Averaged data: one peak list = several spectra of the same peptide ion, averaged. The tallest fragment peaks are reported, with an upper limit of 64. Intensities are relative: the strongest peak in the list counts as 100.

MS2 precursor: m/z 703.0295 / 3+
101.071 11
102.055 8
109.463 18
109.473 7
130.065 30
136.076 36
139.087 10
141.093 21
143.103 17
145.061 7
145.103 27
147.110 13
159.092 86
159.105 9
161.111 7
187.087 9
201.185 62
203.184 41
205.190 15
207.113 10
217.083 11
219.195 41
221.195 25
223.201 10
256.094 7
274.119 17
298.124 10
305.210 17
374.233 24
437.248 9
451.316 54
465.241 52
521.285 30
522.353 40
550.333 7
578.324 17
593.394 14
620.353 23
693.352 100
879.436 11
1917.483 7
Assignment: (+304.21)-C(+57.02)IDWQFSGSEAAK(+304.21)
Conf.: high
Calculated monoisotopic mass: 2106.0665 Da; Backbone bonds with an ion: 7 of 12; Protein match: Cystine lyase CORI3 (CORI3, Q9SUR6); Location: 6-18; Organism: Arabidopsis thaliana; Order not shown by the fragments: Q5-E10
Peaks accounted for: 693.352 [b3]; 159.092 [imm(W)]; 451.316 [y1]; 465.241 [b1]; 522.353 [y2]; 305.210 [intact tag]; 578.324 [b2]; 593.394 [y3]; 879.436 [b4]; 217.083 [internal SE]; 101.071 [imm(Q)]; 437.248 [a1]; 102.055 [imm(E)]; 145.061 [internal SG]; 550.333 [a2]

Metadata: Source organism: Arabidopsis thaliana. These are HCD spectra.